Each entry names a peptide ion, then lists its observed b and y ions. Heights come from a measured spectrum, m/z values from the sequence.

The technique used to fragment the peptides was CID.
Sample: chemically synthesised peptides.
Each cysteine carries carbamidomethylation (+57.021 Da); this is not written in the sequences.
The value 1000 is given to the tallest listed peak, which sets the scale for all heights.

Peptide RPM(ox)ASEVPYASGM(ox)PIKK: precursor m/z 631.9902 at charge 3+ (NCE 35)
pk 194.650 1 [y3 2+]
pk 201.102 1 [b3 2+]
pk 243.176 1 [y4 2+]
pk 254.161 10 [b2]
pk 275.208 20 [y2]
pk 280.136 3 [b5 2+]
pk 344.658 12 [b6 2+]
pk 345.204 10 [y6 2+]
pk 388.292 4 [y3]
pk 388.720 45 [y7 2+]
pk 394.192 39 [b7 2+]
pk 401.197 11 [b3]
pk 424.239 65 [y8 2+]
pk 442.718 207 [b8 2+]
pk 472.234 12 [b4]
pk 485.345 73 [y4]
pk 524.250 71 [b9 2+]
pk 554.297 924 [y10 2+]
pk 559.266 14 [b5]
pk 559.769 89 [b10 2+]
pk 603.285 19 [b11 2+]
pk 603.831 136 [y11 2+]
pk 632.380 1 [y5]
pk 668.352 2 [y12 2+]
pk 688.308 328 [b6]
pk 689.401 249 [y6]
pk 705.313 29 [b13 2+]
pk 711.869 2 [y13 2+]
pk 747.387 1 [y14 2+]
pk 753.839 2 [b14 2+]
pk 776.433 274 [y7]
pk 787.377 1000 [b7]
pk 810.381 37 [b15 2+]
pk 820.905 6 [y15 2+]
pk 847.471 270 [y8]
pk 869.431 9 [y16 2+]
pk 874.429 15 [b16 2+]
pk 884.429 16 [b8]
pk 1010.534 96 [y9]
pk 1047.493 51 [b9]
pk 1107.587 129 [y10]
pk 1118.530 24 [b10]
pk 1205.562 5 [b11]
pk 1206.655 5 [y11]
pk 1262.583 1 [b12]
pk 1409.619 12 [b13]
pk 1619.756 1 [b15]

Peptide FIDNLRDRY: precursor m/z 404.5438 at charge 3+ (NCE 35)
pk 182.081 12 [y1]
pk 227.108 1 [y3 2+]
pk 261.160 48 [b2]
pk 305.159 2 [y4 2+]
pk 338.182 6 [y2]
pk 361.701 4 [y5 2+]
pk 376.187 4 [b3]
pk 380.211 1 [b6 2+]
pk 418.722 45 [y6 2+]
pk 437.725 1 [b7 2+]
pk 453.209 3 [y3]
pk 476.236 1000 [y7 2+]
pk 490.230 1 [b4]
pk 515.775 2 [b8 2+]
pk 532.778 226 [y8 2+]
pk 609.310 2 [y4]

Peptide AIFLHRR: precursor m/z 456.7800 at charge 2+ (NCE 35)
pk 175.119 752 [y1]
pk 185.128 243 [b2]
pk 291.185 181 [y4 2+]
pk 331.220 105 [y2]
pk 332.197 468 [b3]
pk 364.719 808 [y5 2+]
pk 369.724 55 [b6 2+]
pk 421.261 178 [y6 2+]
pk 445.281 109 [b4]
pk 468.279 268 [y3]
pk 581.363 149 [y4]
pk 582.340 190 [b5]
pk 728.431 136 [y5]
pk 738.441 1000 [b6]
pk 841.516 2 [y6]

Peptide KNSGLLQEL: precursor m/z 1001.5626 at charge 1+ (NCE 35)
pk 330.177 12 [b3]
pk 387.199 20 [b4]
pk 389.203 65 [y3]
pk 500.283 274 [b5]
pk 502.287 60 [y4]
pk 613.367 686 [b6]
pk 615.371 19 [y5]
pk 672.393 47 [y6]
pk 741.425 661 [b7]
pk 759.425 164 [y7]
pk 870.468 1000 [b8]
pk 873.468 237 [y8]

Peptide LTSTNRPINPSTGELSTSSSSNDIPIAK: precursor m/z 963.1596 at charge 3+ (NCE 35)
pk 271.189 1 [y5 2+]
pk 302.171 1 [b3]
pk 331.234 4 [y3]
pk 337.185 1 [b6 2+]
pk 403.219 1 [b4]
pk 428.287 336 [y4]
pk 429.240 78 [y8 2+]
pk 442.253 1 [b8 2+]
pk 499.275 1 [b9 2+]
pk 516.272 1 [y10 2+]
pk 517.262 1 [b5]
pk 541.371 24 [y5]
pk 547.801 1 [b10 2+]
pk 591.317 3 [b11 2+]
pk 610.312 3 [y12 2+]
pk 641.841 3 [b12 2+]
pk 653.828 5 [y13 2+]
pk 656.398 14 [y6]
pk 670.352 4 [b13 2+]
pk 673.363 20 [b6]
pk 710.370 6 [y14 2+]
pk 734.873 35 [b14 2+]
pk 770.416 40 [b7]
pk 770.441 40 [y7]
pk 791.415 92 [b15 2+]
pk 803.402 6 [y16 2+]
pk 834.931 55 [b16 2+]
pk 853.926 4 [y17 2+]
pk 857.473 70 [y8]
pk 883.500 47 [b8]
pk 885.455 56 [b17 2+]
pk 897.442 2 [y18 2+]
pk 928.971 43 [b18 2+]
pk 944.505 82 [y9]
pk 945.968 140 [y19 2+]
pk 972.487 9 [b19 2+]
pk 997.543 78 [b9]
pk 1002.990 6 [y20 2+]
pk 1016.003 48 [b20 2+]
pk 1031.537 96 [y10]
pk 1059.519 31 [b21 2+]
pk 1059.532 31 [y21 2+]
pk 1094.595 4 [b10]
pk 1108.058 13 [y22 2+]
pk 1118.569 70 [y11]
pk 1174.054 97 [b23 2+]
pk 1181.627 12 [b11]
pk 1186.109 5 [y23 2+]
pk 1219.616 43 [y12]
pk 1230.596 1000 [b24 2+]
pk 1243.130 1 [y24 2+]
pk 1279.122 17 [b25 2+]
pk 1282.675 10 [b12]
pk 1293.654 5 [y25 2+]
pk 1306.649 57 [y13]
pk 1335.664 101 [b26 2+]
pk 1339.696 3 [b13]
pk 1371.183 59 [b27 2+]
pk 1387.694 1 [y27 2+]
pk 1419.733 8 [y14]
pk 1468.739 11 [b14]
pk 1548.775 1 [y15]
pk 1581.823 12 [b15]
pk 1605.797 3 [y16]
pk 1668.855 2 [b16]
pk 1706.844 1 [y17]
pk 1769.903 2 [b17]
pk 1793.876 1 [y18]
pk 1856.935 2 [b18]
pk 1943.967 1 [b19]

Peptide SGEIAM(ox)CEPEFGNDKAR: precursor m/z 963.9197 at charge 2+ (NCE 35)
pk 274.103 9 [b3]
pk 374.251 118 [y3]
pk 387.187 18 [b4]
pk 458.225 30 [b5]
pk 489.278 30 [y4]
pk 517.257 13 [y9 2+]
pk 603.321 25 [y5]
pk 605.260 29 [b6]
pk 660.342 191 [y6]
pk 661.793 73 [y11 2+]
pk 735.311 122 [y12 2+]
pk 765.291 32 [b7]
pk 770.830 229 [y13 2+]
pk 807.411 255 [y7]
pk 827.372 214 [y14 2+]
pk 841.345 11 [b15 2+]
pk 891.893 30 [y15 2+]
pk 894.333 148 [b8]
pk 920.404 37 [y16 2+]
pk 936.453 45 [y8]
pk 991.386 7 [b9]
pk 1033.506 1000 [y9]
pk 1120.429 74 [b10]
pk 1162.549 158 [y10]
pk 1267.497 50 [b11]
pk 1322.579 260 [y11]
pk 1324.518 36 [b12]
pk 1438.561 11 [b13]
pk 1469.615 92 [y12]
pk 1540.652 82 [y13]
pk 1553.588 60 [b14]
pk 1653.736 3 [y14]
pk 1681.683 16 [b15]
pk 1752.720 28 [b16]
pk 1782.779 1 [y15]

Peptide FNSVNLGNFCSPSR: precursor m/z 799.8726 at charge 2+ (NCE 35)
pk 262.119 54 [b2]
pk 262.151 54 [y2]
pk 349.151 33 [b3]
pk 359.204 145 [y3]
pk 434.193 2 [y7 2+]
pk 446.236 246 [y4]
pk 448.219 30 [b4]
pk 462.703 5 [y8 2+]
pk 519.245 4 [y9 2+]
pk 562.262 46 [b5]
pk 576.267 44 [y10 2+]
pk 606.266 242 [y5]
pk 625.801 17 [y11 2+]
pk 669.317 106 [y12 2+]
pk 675.346 153 [b6]
pk 726.338 21 [y13 2+]
pk 732.367 32 [b7]
pk 753.335 262 [y6]
pk 846.410 26 [b8]
pk 867.378 174 [y7]
pk 924.399 1000 [y8]
pk 993.479 51 [b9]
pk 1037.483 273 [y9]
pk 1151.526 657 [y10]
pk 1153.510 70 [b10]
pk 1240.542 59 [b11]
pk 1250.595 86 [y11]
pk 1337.594 118 [b12]
pk 1337.627 118 [y12]
pk 1424.626 32 [b13]
pk 1451.670 5 [y13]